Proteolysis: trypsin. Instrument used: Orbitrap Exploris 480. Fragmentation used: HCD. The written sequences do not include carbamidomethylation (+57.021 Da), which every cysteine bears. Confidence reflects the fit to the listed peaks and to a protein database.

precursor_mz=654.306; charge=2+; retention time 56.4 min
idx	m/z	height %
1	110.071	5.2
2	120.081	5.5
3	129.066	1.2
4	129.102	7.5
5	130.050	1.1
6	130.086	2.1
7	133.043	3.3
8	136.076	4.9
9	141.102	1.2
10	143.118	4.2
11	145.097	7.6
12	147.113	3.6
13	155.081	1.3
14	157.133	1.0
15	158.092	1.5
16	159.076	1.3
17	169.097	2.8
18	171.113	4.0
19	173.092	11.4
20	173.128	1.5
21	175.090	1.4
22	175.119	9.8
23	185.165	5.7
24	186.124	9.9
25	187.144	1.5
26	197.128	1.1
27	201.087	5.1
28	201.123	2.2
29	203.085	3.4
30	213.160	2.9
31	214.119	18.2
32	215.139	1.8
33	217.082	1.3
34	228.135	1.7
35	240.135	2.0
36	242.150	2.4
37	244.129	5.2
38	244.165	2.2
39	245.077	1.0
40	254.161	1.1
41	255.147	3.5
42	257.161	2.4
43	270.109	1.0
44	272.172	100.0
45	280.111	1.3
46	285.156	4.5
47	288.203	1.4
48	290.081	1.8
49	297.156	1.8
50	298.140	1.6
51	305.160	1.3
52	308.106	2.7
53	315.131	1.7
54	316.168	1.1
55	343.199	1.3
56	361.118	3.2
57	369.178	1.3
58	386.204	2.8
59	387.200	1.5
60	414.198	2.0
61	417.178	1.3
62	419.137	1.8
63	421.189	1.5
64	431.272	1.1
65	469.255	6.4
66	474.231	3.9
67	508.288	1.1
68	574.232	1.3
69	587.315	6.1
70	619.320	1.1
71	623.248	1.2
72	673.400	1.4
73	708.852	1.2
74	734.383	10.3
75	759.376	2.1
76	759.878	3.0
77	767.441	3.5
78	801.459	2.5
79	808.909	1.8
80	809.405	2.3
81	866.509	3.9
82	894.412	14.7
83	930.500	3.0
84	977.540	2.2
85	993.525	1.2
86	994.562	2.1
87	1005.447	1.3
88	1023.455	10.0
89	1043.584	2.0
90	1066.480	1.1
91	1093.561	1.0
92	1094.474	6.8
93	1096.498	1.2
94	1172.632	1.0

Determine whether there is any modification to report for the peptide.
No.

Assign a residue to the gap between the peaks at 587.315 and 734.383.
The difference is 147.068, which corresponds to phenylalanine (F), residue mass 147.068.

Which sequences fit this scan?
GGVAECFLSDPR
Match probability: 0.99

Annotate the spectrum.
- immonium F, 120.081
- immonium C(cam), 133.043
- int(VA-CO), 143.118
- y1-NH3, 158.092
- int(VA), 171.113
- int(AE-CO), 173.092
- int(LS-CO), 173.128
- y1, 175.119
- a3, 186.124
- int(AE), 201.087
- int(LS), 201.123
- b3, 214.119
- int(GVA), 228.135
- y2-H2O, 254.161
- y2-NH3, 255.147
- a4, 257.161
- y2, 272.172
- int(CF-CO), 280.111
- b4, 285.156
- int(EC), 290.081
- int(CF), 308.106
- int(AEC), 361.118
- a5, 386.204
- y3, 387.200
- b5, 414.198
- int(CFL), 421.189
- y4, 474.231
- b6, 574.232
- y5, 587.315
- y6, 734.383
- y7, 894.412
- y8-H2O, 1005.447
- y8, 1023.455

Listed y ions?
y1, y2, y3, y4, y5, y6, y7 and y8.

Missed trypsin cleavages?
No missed sites.